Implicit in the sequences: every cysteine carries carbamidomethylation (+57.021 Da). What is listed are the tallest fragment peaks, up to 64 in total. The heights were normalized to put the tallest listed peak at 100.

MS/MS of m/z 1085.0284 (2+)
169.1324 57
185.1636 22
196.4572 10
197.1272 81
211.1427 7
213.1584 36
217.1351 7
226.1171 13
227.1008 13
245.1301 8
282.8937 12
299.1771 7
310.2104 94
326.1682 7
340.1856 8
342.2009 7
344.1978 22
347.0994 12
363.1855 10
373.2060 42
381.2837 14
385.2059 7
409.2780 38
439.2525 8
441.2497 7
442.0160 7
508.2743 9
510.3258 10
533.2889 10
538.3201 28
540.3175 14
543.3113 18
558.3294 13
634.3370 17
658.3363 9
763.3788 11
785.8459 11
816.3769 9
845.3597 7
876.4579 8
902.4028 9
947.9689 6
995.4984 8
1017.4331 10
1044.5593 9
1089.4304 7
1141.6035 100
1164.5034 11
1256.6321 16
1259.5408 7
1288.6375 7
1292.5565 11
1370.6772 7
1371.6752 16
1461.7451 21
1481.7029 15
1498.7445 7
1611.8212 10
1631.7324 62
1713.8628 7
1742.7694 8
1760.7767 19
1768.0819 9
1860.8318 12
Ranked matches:
1) PVLVEPLEQFDDEDGLPEK: 99%
Modified residues: none; Theoretical neutral mass: 2168.0525 Da; Precursor mass error: -4.7 ppm; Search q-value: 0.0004; Order not fixed by the main ion series: P1-V2, P6-E8, D12-E13, G15-L16, P17-K19
Marked peaks: 373.2060 [y3]; 543.3113 [y5]; 658.3363 [y6]; 902.4028 [y8]; 1017.4331 [y9]; 1164.5034 [y10]; 1292.5565 [y11]; 1631.7324 [y14]; 816.3769 [y14^2]; 1760.7767 [y15]; 197.1272 [b2]; 310.2104 [b3]; 409.2780 [b4]; 538.3201 [b5]; 1742.7694 [y15-H2O]; 169.1324 [a2]; 381.2837 [a4]; 510.3258 [a5]; 185.1636 [int. VL-CO]; 211.1427 [int. PL]; 213.1584 [int. VL]; 227.1008 [int. EP]; 326.1682 [int. VEP]; 340.1856 [int. EPL]; 342.2009 [int. LVE]; 439.2525 [int. LVEP]

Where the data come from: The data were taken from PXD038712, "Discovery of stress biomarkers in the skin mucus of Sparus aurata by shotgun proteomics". Sample: Sparus aurata. Conditions of this sample: material: skin mucus; treatment: repeated net-handling. Digestion enzyme: trypsin. Data acquired on Q Exactive.